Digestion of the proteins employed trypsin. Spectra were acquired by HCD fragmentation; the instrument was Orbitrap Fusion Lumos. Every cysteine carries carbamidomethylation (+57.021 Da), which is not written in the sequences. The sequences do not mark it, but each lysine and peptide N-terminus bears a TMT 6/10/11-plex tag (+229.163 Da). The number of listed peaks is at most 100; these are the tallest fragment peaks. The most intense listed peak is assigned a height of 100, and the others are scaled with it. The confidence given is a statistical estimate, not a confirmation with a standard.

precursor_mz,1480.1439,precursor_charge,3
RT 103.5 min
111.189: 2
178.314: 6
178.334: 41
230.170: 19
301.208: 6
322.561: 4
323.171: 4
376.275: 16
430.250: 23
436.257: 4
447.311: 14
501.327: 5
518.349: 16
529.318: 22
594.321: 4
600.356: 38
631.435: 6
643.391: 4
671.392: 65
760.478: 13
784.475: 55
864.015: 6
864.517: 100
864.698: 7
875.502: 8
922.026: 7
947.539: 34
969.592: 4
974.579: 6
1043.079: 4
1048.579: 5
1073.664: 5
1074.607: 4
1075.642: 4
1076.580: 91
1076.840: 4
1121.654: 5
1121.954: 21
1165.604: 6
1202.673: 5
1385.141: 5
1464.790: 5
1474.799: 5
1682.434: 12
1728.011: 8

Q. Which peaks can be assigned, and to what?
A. 376.275 is y1, 447.311 is y2, 518.349 is y3, 631.435 is y4, 760.478 is y5, 875.502 is y6, 974.579 is y7, 1202.673 is y9, 1728.011 is y12, 864.517 is y12 2+, 922.026 is y13 2+, 1043.079 is y15 2+, 301.208 is b1, 430.250 is b2, 529.318 is b3, 600.356 is b4, 671.392 is b5, 784.475 is b6, 947.539 is b7, 1076.580 is b8, 501.327 is a3, 1048.579 is a8, 323.171 is int PPQ, 436.257 is int PPQI, 594.321 is int PPQIGT, 230.170 is whole tag

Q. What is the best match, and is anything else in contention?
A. AEVAAIYEPPQIGTQNSLELLEDPKAEVVDEIAAK
Assignment confidence: near certain

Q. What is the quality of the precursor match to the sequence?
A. The computed m/z is 1480.1452; the error is therefore -0.9 ppm.